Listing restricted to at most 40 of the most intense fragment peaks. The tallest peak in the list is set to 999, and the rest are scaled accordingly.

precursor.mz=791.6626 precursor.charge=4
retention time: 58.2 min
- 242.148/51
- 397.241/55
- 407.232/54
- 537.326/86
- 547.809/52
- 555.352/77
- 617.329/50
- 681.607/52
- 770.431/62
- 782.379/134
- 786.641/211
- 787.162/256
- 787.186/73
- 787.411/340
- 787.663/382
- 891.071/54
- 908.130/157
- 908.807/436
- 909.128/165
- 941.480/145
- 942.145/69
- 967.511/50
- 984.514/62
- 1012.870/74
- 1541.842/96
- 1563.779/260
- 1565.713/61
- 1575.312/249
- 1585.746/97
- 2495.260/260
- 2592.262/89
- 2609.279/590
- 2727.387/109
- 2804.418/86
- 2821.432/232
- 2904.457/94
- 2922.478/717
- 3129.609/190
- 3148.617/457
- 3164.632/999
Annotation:
ion	m/z
y27	2922.478
y24	2609.279
p-NH3(4+)+i	787.663
p-NH3(4+)	787.411
y23	2495.260
p-H2O(4+)	787.162
y26	2821.432
y25(3+)	908.130
y27-H2O	2904.457
y24-NH3	2592.262
y26-NH3	2804.418
b5	555.352
b2	242.148
Suggested sequence: QLTVLNGAM(ox)VSTPHYSPGLLIEKTDAYTK (confidence 60%)

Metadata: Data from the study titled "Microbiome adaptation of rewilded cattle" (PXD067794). organism=Bos taurus. Sample details: material: feces; setting: rewilded free-ranging herd, forest and coastal foraging; extract: microbial cell protein, in-gel tryptic digest. Peptides were generated by digestion with trypsin. Spectra from timsTOF Pro.